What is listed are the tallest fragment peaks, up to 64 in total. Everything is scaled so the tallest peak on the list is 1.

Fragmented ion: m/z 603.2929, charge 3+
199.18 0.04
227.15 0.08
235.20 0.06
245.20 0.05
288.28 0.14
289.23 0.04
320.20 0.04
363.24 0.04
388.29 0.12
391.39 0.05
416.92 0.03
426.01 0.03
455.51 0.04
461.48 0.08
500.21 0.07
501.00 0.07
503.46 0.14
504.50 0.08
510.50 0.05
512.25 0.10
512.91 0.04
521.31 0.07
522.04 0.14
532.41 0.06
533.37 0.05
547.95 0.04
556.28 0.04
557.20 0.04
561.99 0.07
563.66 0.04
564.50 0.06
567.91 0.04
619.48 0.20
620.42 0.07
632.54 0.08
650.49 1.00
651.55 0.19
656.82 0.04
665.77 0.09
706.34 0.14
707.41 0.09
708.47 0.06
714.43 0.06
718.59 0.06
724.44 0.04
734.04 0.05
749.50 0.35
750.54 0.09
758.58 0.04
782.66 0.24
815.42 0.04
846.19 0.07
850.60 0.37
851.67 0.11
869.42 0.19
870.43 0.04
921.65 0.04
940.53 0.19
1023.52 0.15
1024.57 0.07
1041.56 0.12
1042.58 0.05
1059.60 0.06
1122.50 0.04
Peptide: EDPHAC(pam)YATVFDKLK (prob. 75%)
Observed mass: 1806.857 Da
Ion assignments:
650.49,y5
850.60,y7
749.50,y6
782.66,y13²⁺
869.42,b7-H2O
651.55,y5 isotope
940.53,b8-H2O
503.46,y4
706.34,b6-H2O
1041.56,b9-H2O
388.29,y3
851.67,y7 isotope
665.77,y11²⁺
750.54,y6 isotope
461.48,y8²⁺
227.15,b2-H2O
632.54,y5-H2O
1059.60,b9
245.20,b2
734.04,y12²⁺
1042.58,b9-H2O isotope
921.65,y8
724.44,b6
870.43,b7-H2O isotope
426.01,y7²⁺

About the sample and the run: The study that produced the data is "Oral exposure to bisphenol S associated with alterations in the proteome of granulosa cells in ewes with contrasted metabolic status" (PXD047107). The sample analysed here came from Ovis aries. Sample details: strain: Ile-de-France; material: granulosa cells from preovulatory follicles; fraction: gel band 2. Digested with trypsin. The instrument in this experiment was LTQ Orbitrap Velos. MS2 resolution: low (0.5 m/z tolerance).